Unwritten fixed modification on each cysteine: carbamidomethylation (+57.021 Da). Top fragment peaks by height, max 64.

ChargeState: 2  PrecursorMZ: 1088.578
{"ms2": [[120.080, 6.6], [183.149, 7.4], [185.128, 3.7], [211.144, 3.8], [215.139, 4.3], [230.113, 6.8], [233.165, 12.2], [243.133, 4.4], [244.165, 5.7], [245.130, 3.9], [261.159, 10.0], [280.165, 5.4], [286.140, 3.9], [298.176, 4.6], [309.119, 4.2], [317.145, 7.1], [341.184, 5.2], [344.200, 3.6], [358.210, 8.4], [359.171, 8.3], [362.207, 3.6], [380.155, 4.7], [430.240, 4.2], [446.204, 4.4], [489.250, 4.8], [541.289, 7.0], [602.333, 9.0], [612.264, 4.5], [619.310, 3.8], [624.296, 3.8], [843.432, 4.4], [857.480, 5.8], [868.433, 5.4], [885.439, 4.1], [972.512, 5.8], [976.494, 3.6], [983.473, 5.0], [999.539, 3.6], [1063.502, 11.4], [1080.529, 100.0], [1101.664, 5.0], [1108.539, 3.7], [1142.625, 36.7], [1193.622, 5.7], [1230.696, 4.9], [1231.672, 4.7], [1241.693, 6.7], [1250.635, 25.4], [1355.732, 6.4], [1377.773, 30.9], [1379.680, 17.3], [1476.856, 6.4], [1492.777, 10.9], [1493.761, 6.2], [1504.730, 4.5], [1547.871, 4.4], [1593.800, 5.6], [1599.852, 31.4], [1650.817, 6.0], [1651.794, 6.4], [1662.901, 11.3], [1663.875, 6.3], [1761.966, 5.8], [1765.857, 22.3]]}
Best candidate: FITQSPFNVGIDAAILMNPK
Estimated confidence: very strong, 99%
PTMs: none
Monoisotopic mass: 2175.1398 Da
Explained intensity: 31%
Bonds covered: 12 of 19
From protein: Glycine--tRNA ligase (glyQS, P67034)
Measured neutral mass: 2175.141 Da
Order not fixed by the main ion series: F1-I2, Q4-S5, P6-F7, G10-I11, A13-I15, P19-K20
Matched peaks: 244.165 -> y2 | 358.210 -> y3 | 489.250 -> y4 | 602.333 -> y5 | 857.480 -> y8 | 972.512 -> y9 | 1142.625 -> y11 | 1241.693 -> y12 | 1355.732 -> y13 | 1599.852 -> y15 | 261.159 -> b2 | 362.207 -> b3 | 341.184 -> y3-NH3 | 344.200 -> b3-H2O | 233.165 -> a2 | 286.140 -> int GID | 317.145 -> int TQS | 359.171 -> int PFN | 446.204 -> int SPFN | 120.080 -> Imm-F

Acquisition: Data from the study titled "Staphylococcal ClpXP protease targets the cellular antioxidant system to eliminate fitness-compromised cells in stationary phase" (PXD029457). Source organism: Staphylococcus aureus. Enzyme: trypsin. Recorded on Orbitrap Fusion Lumos.